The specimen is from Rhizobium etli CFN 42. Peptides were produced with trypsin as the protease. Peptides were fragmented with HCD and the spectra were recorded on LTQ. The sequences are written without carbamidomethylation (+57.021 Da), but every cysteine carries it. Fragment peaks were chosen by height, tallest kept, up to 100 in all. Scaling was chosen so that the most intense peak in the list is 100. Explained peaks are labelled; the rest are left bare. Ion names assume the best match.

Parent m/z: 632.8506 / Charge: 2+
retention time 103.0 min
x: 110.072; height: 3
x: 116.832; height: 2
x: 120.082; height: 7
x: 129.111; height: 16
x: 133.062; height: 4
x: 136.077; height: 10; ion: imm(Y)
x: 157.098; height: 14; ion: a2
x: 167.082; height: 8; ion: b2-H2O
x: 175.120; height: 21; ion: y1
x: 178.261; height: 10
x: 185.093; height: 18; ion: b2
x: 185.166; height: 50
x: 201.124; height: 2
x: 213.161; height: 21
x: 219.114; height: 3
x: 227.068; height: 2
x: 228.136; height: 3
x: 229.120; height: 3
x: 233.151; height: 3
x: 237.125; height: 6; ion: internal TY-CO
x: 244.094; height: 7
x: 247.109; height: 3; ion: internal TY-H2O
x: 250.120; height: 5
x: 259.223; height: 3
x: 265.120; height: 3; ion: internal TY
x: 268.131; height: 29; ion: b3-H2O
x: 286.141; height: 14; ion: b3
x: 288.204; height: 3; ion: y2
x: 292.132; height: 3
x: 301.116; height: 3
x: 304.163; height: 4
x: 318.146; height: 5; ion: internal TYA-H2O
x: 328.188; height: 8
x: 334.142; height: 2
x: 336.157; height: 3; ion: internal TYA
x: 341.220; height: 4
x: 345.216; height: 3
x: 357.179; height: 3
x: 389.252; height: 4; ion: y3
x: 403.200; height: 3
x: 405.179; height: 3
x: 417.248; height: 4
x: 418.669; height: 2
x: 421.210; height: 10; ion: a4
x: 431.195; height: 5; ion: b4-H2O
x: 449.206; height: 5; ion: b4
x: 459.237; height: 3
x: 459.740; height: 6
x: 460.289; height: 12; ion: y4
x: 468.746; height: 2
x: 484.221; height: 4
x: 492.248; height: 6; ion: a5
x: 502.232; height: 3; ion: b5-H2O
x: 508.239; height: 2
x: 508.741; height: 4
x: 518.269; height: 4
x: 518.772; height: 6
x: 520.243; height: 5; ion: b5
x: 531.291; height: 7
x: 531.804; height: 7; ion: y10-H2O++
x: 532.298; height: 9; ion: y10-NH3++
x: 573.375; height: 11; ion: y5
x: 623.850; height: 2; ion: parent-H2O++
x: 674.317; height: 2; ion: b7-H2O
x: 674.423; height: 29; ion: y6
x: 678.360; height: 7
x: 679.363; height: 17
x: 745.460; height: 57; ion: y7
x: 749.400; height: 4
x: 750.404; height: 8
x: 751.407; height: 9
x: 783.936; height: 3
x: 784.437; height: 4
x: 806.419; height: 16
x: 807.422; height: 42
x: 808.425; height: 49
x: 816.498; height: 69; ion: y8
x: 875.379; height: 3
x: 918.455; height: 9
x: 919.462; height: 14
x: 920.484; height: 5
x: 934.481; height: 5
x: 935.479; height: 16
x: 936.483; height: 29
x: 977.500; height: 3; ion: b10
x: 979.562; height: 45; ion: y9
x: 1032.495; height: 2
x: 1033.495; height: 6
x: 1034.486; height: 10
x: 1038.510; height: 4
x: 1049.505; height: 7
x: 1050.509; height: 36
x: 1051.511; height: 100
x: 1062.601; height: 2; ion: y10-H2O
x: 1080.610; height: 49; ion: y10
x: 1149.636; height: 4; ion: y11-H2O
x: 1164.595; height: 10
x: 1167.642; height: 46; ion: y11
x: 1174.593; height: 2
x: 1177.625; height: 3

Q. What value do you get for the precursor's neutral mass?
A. 1263.687 Da [(m/z − 1.00728) × 2].

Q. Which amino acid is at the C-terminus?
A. The residue is arginine (R).

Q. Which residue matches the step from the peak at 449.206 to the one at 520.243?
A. The distance between the peaks is 71.037, which fits the residue mass of alanine (A), 71.037.

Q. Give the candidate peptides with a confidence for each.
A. PSTYAATLATLR (0.99)

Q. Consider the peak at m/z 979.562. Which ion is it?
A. Ion y9 is the peak at m/z 979.562: the last 9 residues (YAATLATLR), charge 1+.

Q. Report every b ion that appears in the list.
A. b2, b3, b4, b5 and b10.

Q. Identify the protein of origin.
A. DNA topoisomerase 1 (topA, Q2K9P9), residues 491 to 502.